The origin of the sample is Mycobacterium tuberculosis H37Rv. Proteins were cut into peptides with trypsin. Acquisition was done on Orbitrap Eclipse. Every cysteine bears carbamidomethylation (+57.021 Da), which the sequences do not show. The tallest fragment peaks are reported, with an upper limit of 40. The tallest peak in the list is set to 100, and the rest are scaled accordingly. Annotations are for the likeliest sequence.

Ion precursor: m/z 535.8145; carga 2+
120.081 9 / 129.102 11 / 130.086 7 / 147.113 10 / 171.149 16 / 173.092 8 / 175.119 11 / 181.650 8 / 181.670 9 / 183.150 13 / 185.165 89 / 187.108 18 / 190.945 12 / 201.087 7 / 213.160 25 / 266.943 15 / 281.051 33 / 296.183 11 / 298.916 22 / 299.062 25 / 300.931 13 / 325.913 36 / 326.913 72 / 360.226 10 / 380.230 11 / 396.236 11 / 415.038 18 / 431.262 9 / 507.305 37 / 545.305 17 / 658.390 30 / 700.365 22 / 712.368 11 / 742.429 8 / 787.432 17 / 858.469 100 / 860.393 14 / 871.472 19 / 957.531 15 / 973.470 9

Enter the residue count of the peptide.
Number of residues: 10.

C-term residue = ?
K (lysine).

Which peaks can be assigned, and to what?
147.11 [y1], 360.23 [y3], 431.26 [y4], 545.31 [y5], 658.39 [y6], 787.43 [y7], 858.47 [y8], 957.53 [y9], 213.16 [b2], 129.10 [y1-H2O], 130.09 [y1-NH3], 185.17 [a2]

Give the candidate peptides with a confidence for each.
LVAELNANVK 99%